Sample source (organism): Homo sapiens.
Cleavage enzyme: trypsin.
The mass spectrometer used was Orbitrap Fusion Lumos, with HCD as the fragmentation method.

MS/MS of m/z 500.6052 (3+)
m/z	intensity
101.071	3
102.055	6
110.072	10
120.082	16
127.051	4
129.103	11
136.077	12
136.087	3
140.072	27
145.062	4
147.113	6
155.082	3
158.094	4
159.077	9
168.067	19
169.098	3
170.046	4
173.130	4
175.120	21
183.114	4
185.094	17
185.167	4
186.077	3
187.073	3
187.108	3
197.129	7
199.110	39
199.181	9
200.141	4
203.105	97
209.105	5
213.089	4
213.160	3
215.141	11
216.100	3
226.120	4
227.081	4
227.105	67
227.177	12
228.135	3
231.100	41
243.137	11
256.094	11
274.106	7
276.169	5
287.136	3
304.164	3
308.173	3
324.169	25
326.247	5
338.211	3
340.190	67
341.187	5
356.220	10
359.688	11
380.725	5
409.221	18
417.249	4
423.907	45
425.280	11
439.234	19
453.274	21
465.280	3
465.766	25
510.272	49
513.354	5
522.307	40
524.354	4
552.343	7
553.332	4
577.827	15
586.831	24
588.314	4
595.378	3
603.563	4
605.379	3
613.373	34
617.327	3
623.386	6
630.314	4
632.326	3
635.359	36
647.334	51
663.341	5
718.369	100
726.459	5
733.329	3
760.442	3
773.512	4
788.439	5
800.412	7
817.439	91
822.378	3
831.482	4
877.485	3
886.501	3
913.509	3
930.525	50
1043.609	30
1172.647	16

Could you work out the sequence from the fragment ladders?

Precursor record: m/z 500.6052 | charge 3+ | neutral mass 1498.794 Da.

y series read C-terminus first; origin at water plus a proton (19.018):
y1 175.120: +156.102 = R
y2 276.169: +101.049 = T
y3 439.234: +163.065 = Y
y4 510.272: +71.038 = A
y5 647.334: +137.062 = H
y6 718.369: +71.035 = A
y7 817.439: +99.070 = V
y8 930.525: +113.086 = L/I
y9 1043.609: +113.084 = L/I
y10 1172.647: +129.038 = E
What is left from the last y ion to MH+: 327.15 = a gap that this step does not resolve

That gives [327.15]ELLVAHAYTR; these steps do not settle the rest. Any L could be I.

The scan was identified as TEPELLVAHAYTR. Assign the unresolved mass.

- TEP: calculated 327.143, observed 327.15
The whole peptide comes to 1498.778 Da, against 1498.794 measured.

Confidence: 99%
Peak labels:
102.055,imm. E
110.072,imm. H
136.077,imm. Y
158.094,y1-NH3
175.120,y1
185.167,int. LV-CO
199.110,int. EP-CO
199.181,int. LL-CO
203.105,a2
209.105,int. AH
213.089,b2-H2O
213.160,int. LV
215.141,int. EL-CO
227.105,int. EP
227.177,int. LL
231.100,b2
243.137,int. EL
276.169,y2
308.173,int. VAH
324.169,y5²⁺
326.247,int. LLV
338.211,int. ELL-H2O
340.190,int. PEL
356.220,int. ELL
359.688,y6²⁺
409.221,y7²⁺
423.907,y11³⁺
439.234,y3
453.274,int. PELL
465.766,y8²⁺
510.272,y4
522.307,y9²⁺
552.343,int. PELLV
577.827,y10-H2O²⁺
586.831,y10²⁺
623.386,int. PELLVA
635.359,y11²⁺
647.334,y5
663.341,b12²⁺
718.369,y6
800.412,y7-NH3
817.439,y7
930.525,y8
1043.609,y9
1172.647,y10